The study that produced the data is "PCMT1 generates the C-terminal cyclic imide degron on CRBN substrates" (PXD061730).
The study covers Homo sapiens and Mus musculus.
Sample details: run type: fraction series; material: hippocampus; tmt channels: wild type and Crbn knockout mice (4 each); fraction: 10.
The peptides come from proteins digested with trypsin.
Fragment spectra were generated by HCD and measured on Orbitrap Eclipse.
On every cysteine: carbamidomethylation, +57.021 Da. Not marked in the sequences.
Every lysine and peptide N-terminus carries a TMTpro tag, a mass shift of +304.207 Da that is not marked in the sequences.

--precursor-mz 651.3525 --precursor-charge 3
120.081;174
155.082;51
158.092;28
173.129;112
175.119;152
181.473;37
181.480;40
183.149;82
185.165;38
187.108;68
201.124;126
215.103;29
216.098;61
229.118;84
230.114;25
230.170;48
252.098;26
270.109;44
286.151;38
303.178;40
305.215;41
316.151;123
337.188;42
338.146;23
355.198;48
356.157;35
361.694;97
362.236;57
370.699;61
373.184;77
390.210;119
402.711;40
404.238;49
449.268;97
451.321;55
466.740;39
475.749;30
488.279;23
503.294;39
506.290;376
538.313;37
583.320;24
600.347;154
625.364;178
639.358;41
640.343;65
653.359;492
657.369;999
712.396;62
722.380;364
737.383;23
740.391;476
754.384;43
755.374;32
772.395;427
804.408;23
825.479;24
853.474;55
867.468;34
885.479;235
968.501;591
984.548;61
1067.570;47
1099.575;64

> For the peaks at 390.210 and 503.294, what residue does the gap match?
The match is leucine or isoleucine (L/I): gap 113.084, residue mass 113.084.

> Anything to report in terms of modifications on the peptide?
No, none to report.

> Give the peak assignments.
y1 175.119
y2 303.178
y3 390.210
y4 503.294
y5 600.347
y6 657.369
y7 772.395
y8 885.479
y9 984.548
y10 1099.575
b1 362.236
b2 449.268
b3 506.290
b4 653.359
b5 740.391
b6 853.474
b7 968.501
b8 1067.570
y1-NH3 158.092
y2-NH3 286.151
y3-NH3 373.184
y5-NH3 583.320
y6-H2O 639.358
y6-NH3 640.343
y7-H2O 754.384
y7-NH3 755.374
y8-H2O 867.468
b3-H2O 488.279
b5-H2O 722.380
a4 625.364
a5 712.396
a6 825.479
int. GP 155.082
int. SL-CO 173.129
int. DV-CO 187.108
int. SL 201.124
int. DV 215.103
int. SQ 216.098
int. LD 229.118
int. DGP 270.109
int. SLD 316.151
int. GPIS 355.198
immonium F 120.081
cleaved tag 305.215

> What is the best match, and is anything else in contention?
* GSGFSLDVIDGPISQR	99%

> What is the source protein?
Signal-induced proliferation-associated 1-like protein 1 (SIPA1L1, O43166, Homo sapiens), residues 254 to 269 (shared; other genes: 1).

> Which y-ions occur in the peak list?
y1, y2, y3, y4, y5, y6, y7, y8, y9 and y10.

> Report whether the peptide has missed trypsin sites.
Zero.